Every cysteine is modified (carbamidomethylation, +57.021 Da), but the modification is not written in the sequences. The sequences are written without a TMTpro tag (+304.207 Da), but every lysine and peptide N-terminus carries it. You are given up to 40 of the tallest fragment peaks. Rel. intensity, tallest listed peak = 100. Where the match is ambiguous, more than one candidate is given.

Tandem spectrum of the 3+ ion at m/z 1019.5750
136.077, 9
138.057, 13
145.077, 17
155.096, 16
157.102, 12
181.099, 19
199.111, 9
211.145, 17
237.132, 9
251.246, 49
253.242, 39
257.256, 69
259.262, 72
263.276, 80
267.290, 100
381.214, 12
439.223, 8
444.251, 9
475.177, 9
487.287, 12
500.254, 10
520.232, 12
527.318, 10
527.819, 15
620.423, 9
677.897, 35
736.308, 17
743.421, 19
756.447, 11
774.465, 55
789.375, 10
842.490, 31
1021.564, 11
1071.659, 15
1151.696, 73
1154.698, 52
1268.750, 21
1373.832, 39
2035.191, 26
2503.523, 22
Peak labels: 743.421 is y3; 842.490 is y4; 527.819 is y6++; 1151.696 is y7; 774.465 is b5; 756.447 is b5-H2O; 136.077 is immonium Y
Interpretation: ATPLSPTVTLSMSTDVPLVVEYK (60%)
Measured neutral mass: 3055.703 Da

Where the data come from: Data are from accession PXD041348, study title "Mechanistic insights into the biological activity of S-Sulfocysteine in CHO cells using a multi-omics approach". Origin (species): Cricetulus griseus. Sample details: run type: fraction series; strain: CHO-K1 GS; material: cells; extract: tryptic peptides, high pH reversed-phase fraction; fraction: fraction 4. The enzyme used for digestion was trypsin. Note that the instrument was timsTOF Pro.